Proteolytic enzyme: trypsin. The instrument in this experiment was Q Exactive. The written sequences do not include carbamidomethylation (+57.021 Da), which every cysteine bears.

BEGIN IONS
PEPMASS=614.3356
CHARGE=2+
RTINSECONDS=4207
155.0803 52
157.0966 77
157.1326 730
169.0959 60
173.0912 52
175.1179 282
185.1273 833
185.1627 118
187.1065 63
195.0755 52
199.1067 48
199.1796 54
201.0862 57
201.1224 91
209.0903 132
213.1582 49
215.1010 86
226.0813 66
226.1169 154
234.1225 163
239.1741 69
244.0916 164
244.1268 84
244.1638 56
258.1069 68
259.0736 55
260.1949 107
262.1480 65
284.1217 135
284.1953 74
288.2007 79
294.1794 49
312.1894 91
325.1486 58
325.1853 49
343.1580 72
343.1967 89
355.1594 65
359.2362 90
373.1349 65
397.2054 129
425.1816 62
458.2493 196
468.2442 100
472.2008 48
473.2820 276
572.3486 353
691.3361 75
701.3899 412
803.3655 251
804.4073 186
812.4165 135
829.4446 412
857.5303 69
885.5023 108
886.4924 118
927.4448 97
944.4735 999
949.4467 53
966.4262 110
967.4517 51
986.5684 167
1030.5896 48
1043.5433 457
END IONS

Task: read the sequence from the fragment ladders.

The precursor m/z of 614.3356 at charge 2+ translates to a neutral mass of 1226.657 Da.

Series: y; read from: C-terminus; start: water plus a proton (19.018):
y1 175.1179: +156.1001 = R
y2 288.2007: +113.0828 = L/I
y3 359.2362: +71.0355 = A
y4 473.2820: +114.0458 = N
y5 572.3486: +99.0666 = V
y6 701.3899: +129.0413 = E
y7 829.4446: +128.0547 = Q
y8 944.4735: +115.0289 = D
y9 1043.5433: +99.0698 = V
The whole peptide (MH+) lies 184.12 above the last y ion, matching possibly A + L/I

b ladder (N-terminus first), start = proton (1.007):
b2 185.1273: +184.1200 = possibly A + L/I
b3 284.1953: +99.0680 = V

From these steps alone: [gap 184.1200]VDQEVNALR. L stands for leucine or isoleucine, which have the same mass.

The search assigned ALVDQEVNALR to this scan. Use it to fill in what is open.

184.1200 Da is AL, whose residues add up to 184.121.
Whole peptide: calculated 1226.662 Da, measured 1226.657.

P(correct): 0.99
Fragment ions:
157.13  a2
175.12  y1
185.13  b2
185.16  LV-CO internal
187.11  VD-CO internal
213.16  LV internal
215.10  VD internal
244.09  DQ internal
258.11  QE internal
284.20  b3
288.20  y2
343.16  VDQ internal
359.24  y3
373.13  DQE internal
472.20  VDQE internal
473.28  y4
572.35  y5
701.39  y6
812.42  y7-NH3
829.44  y7
927.44  y8-NH3
944.47  y8
1043.54  y9